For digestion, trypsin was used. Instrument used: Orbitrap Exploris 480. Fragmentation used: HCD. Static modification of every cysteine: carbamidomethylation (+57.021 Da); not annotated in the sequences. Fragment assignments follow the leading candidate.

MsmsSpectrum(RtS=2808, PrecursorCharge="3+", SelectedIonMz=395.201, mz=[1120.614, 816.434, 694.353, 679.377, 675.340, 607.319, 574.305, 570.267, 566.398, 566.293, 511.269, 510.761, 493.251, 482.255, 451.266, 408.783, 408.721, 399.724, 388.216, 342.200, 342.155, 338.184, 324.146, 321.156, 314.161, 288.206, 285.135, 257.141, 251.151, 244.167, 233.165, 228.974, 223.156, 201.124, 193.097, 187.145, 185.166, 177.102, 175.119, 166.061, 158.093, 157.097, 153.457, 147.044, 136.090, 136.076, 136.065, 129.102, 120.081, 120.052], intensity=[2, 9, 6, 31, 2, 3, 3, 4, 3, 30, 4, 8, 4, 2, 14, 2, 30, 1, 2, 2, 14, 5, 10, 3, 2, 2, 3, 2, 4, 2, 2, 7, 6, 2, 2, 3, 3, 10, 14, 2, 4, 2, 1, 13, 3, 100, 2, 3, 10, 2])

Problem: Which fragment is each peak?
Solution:
| m/z | ion |
|---|---|
| 175.12 | y1+ |
| 338.18 | y2+ |
| 451.27 | y3+ |
| 566.29 | y4+ |
| 679.38 | y5+ |
| 816.43 | y6+ |
| 408.72 | y6++ |
| 482.26 | y7++ |
| 510.76 | y8++ |
| 158.09 | y1-NH3+ |
| 321.16 | y2-NH3+ |
| 193.10 | a2+ |
| 223.16 | int(HI-CO) |
| 251.15 | int(HI) |
| 257.14 | int(FH-CO) |
| 285.14 | int(FH) |
| 342.16 | int(GFH) |
| 342.20 | int(IDL) |
| 120.08 | imm. F |
| 136.08 | imm. Y |

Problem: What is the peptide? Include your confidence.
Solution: YGFHIDLYR
Posterior probability: 99%